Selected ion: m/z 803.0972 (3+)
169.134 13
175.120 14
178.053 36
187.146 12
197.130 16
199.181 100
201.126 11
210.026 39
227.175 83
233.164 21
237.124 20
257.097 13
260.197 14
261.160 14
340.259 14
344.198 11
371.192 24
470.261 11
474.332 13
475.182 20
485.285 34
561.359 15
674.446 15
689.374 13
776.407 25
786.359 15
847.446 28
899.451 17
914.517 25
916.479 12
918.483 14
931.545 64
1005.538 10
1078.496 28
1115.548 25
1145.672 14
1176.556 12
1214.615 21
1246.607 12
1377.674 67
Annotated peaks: y2 = 260.20 | y3++ = 187.15 | y4 = 474.33 | y5 = 561.36 | y6 = 674.45 | y8 = 931.55 | y10 = 1145.67 | b2 = 227.18 | b3 = 340.26 | b9 = 916.48 | y8-NH3 = 914.52 | a2 = 199.18 | IQE internal = 371.19
Interpretation: LILFEGDGAAQM(+15.99)TIQELSTILK, probable, 90%
Modified residues: oxidation on M12 | Elemental formula: C107H179N25O35S | Error: -0.8 ppm | Explained intensity: 42% | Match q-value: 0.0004 | Protein match: Transaminated amino acid decarboxylase (ARO10, Q06408) | Residues: 506-527 | Observed mass: 2406.270 Da | Residues the ladder does not order: F4-A9, A10-M12, T13-I14, Q15-E16, L21-K22

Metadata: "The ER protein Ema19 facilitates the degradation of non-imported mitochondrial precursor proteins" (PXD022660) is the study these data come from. Species in the dataset: Chlamydomonas reinhardtii and Saccharomyces cerevisiae. Conditions of this sample: material: cell lysate; medium: full medium with 2% glucose; extract: GFP-Trap co-immunoprecipitation, on-bead tryptic digest. Digested with trypsin. Tandem mass spectra were obtained on Q Exactive HF. Multiply charged fragments may be listed at their singly charged m/z, since the data were charge-deconvoluted.